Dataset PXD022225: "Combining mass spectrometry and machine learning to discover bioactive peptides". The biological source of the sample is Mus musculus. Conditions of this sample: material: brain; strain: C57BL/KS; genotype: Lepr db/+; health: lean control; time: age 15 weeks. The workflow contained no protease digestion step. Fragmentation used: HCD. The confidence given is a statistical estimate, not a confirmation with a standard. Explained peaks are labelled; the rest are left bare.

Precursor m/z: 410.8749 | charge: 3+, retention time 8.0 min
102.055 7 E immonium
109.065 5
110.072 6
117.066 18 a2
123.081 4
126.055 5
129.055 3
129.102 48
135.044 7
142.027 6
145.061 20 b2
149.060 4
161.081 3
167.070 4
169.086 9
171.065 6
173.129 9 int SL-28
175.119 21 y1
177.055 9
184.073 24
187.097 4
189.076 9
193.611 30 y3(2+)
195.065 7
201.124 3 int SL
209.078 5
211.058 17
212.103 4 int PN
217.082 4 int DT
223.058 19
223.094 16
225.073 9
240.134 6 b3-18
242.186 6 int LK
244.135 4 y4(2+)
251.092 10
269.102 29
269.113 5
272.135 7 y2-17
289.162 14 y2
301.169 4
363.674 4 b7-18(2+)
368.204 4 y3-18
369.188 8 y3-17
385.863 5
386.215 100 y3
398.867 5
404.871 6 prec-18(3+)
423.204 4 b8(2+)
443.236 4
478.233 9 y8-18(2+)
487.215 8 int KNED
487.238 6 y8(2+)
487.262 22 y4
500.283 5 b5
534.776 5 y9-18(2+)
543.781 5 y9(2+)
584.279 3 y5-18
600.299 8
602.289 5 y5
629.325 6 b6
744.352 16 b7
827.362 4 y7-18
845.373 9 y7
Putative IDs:
  GSLKNEDTPNR [0.99]
Mods: none; Theoretical neutral mass: 1229.6000 Da; Error: +2.3 ppm; Bonds covered: 9 of 10; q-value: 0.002; Source protein: Secretogranin-2 (Scg2, Q03517); Measured neutral mass: 1229.603 Da